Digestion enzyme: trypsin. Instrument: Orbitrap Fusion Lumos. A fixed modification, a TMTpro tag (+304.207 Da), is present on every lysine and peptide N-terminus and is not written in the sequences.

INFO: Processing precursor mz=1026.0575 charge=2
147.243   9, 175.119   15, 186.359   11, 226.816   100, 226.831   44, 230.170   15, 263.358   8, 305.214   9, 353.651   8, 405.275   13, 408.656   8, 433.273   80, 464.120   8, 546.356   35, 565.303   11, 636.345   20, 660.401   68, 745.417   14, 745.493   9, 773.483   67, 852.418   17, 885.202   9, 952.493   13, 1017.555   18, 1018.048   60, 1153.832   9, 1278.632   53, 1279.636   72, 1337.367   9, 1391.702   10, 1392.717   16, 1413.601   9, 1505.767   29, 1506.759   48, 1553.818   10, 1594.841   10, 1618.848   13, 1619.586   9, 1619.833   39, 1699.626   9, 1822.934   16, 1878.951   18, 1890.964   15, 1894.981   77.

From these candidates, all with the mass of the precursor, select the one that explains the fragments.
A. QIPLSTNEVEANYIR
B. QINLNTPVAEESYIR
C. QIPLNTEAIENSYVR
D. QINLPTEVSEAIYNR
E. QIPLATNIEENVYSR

D fits best. Per candidate, the matched b and y ions number 7 for A, 9 for B, 5 for C, 12 for D and 5 for E.

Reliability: 99%
Labelled peaks: b1 = 433.273, y11 M+1 = 1279.636, b3 = 660.401, b4 = 773.483, y11 = 1278.632, y13 M+1 = 1506.759, b2 = 546.356, y13 = 1505.767, y5 = 636.345, precursor-NH3 2+ = 1017.555, y7 = 852.418, y1 = 175.119, y14 = 1618.848, a1 = 405.275, y4 = 565.303, y12 = 1391.702, a4 = 745.493, cleaved tag = 305.214